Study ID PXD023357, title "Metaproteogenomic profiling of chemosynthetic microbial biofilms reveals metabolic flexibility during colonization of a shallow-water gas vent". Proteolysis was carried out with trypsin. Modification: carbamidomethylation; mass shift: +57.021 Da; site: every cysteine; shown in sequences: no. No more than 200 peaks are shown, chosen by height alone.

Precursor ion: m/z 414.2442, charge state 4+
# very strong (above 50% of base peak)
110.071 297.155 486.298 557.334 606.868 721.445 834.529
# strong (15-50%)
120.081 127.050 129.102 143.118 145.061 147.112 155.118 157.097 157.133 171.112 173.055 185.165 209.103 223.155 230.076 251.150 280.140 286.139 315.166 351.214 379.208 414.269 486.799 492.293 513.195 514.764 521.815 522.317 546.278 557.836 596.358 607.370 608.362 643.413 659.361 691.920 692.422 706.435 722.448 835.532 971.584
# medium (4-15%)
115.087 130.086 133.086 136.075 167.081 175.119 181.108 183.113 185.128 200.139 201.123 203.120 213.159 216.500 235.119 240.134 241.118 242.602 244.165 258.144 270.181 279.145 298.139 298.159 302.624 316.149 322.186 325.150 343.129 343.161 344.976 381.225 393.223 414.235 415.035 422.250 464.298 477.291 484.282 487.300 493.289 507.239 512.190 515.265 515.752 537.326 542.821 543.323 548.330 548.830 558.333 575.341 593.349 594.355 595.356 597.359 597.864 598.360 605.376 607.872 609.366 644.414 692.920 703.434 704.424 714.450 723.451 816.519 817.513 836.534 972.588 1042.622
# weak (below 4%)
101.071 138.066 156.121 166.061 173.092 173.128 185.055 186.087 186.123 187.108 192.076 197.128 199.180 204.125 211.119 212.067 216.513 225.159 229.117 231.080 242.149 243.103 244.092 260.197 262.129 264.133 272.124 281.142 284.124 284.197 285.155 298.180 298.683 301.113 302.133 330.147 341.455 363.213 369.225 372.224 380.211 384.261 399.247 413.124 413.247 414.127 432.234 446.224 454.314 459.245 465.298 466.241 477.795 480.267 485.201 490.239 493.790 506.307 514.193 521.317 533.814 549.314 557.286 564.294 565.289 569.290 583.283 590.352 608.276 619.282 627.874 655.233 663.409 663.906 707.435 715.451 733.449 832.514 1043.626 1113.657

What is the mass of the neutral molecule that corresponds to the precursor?
Computed: 1652.948 Da. Method: (m/z − 1.00728) × 4.

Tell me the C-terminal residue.
Residue: lysine (K).

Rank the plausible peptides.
{"VGDGLVAAHIIARPHK": "almost certain, 99%"}

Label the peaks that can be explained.
y1 (147.112), y3 (381.225), y4 (537.326), y5 (608.362), y6 (721.445), y7 (834.529), y8 (971.584), y8^2 (486.298), y9 (1042.622), y9^2 (521.815), y10 (1113.657), y10^2 (557.334), y11^2 (606.868), y12^2 (663.409), y13^2 (691.920), b2 (157.097), b3 (272.124), y1-NH3 (130.086), y3-H2O (363.213), y6-NH3 (704.424), a2 (129.102), GDG internal (230.076), VAA internal (242.149), GLV internal (270.181), AAH internal (280.140), LVA internal (284.197), DGL internal (286.139), AHI internal (322.186), GDGL internal (343.161), VAAH internal (379.208), AAHI internal (393.223), IIAR internal (454.314), imm. H (110.071), GDG internal+i (231.080), AAH internal+i (281.142), VAAH internal+i (380.211), y8^2+i (486.799), y8^2+2i (487.300), y9^2+i (522.317), y10^2+i (557.836), y10^2+2i (558.333), y11^2+i (607.370), y11^2+2i (607.872), y5+i (609.366), y12^2+i (663.906), y13^2+i (692.422), y13^2+2i (692.920), y6+i (722.448), y6+2i (723.451), y7+i (835.532), y7+2i (836.534), y8+i (972.588), y9+i (1043.626)

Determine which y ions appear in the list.
y1, y3, y4, y5, y6, y7, y8, y9, y10, y11, y12 and y13.

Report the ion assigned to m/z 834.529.
The signal at m/z 834.529 corresponds to y7, namely the last 7 residues (IIARPHK), charge 1+.

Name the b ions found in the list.
b2 and b3.